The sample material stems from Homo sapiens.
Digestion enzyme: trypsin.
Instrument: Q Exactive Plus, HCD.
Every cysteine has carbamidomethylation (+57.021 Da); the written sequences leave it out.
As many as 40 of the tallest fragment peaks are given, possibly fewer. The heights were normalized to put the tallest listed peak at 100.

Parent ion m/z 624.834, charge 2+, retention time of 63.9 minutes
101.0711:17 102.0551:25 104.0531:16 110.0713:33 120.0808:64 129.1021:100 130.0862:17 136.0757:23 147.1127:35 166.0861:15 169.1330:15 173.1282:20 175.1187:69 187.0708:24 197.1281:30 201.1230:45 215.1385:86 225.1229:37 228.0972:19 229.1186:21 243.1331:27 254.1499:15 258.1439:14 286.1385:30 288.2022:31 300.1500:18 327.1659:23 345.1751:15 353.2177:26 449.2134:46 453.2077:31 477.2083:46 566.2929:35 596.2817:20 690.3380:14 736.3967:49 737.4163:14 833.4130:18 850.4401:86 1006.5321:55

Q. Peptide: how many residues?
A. Residue count: 11.

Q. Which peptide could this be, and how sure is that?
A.
1. ELGVNGLIYDR (high, 99%)

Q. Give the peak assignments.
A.
a1: 102.0551
imm Y: 136.0757
y1: 175.1187
a2: 215.1385
b2-H2O: 225.1229
b2: 243.1331
y3: 453.2077
y4: 566.2929
y6: 736.3967
y7-NH3: 833.4130
y7: 850.4401
y9: 1006.5321

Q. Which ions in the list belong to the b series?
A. b2.

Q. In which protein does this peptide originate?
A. Glycerophosphocholine phosphodiesterase GPCPD1 (GPCPD1, Q9NPB8), residues 600 to 610.

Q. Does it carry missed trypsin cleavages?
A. No site was missed.

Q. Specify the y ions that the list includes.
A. y1, y3, y4, y6, y7 and y9.